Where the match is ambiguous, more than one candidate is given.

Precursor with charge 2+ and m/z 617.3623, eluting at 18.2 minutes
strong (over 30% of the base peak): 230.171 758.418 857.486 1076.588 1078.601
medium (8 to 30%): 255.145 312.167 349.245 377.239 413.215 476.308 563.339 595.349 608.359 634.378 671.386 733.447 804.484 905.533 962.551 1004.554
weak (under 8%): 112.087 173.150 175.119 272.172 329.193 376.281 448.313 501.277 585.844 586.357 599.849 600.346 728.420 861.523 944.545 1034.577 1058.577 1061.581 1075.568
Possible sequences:
#1 [TMT6plex]-FVSAVATGPR 99%
Molecular formula: C53[13C]4H93N14[15N]O15
Precursor mass error: +1.6 ppm
Cleavages seen: 9 of 9
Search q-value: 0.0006
Peptide ends: one end was not made by the enzyme
Residues the ladder does not order: none
Fragment assignments: y(1)+ (175.119), y(2)+ (272.172), y(3)+ (329.193), y(5)+ (501.277), y(6)+ (600.346), y(7)+ (671.386), y(8)+ (758.418), y(9)+ (857.486), b(1)+ (377.239), b(2)+ (476.308), b(3)+ (563.339), b(4)+ (634.378), b(5)+ (733.447), b(6)+ (804.484), b(7)+ (905.533), b(8)+ (962.551), y(2)-NH3+ (255.145), y(3)-NH3+ (312.167), y(4)-NH3+ (413.215), b(8)-H2O+ (944.545), a(1)+ (349.245), a(2)+ (448.313), prec-H2O++ (608.359), imm R-NH3 (112.087), cleaved tag (230.171)

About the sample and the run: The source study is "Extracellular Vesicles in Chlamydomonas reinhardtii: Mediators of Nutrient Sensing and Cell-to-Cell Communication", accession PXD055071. This sample is of Chlamydomonas reinhardtii origin. Recorded for this sample: material: extracellular vesicles from culture medium. enzyme=trypsin. Instrument and fragmentation method: Orbitrap Fusion, HCD.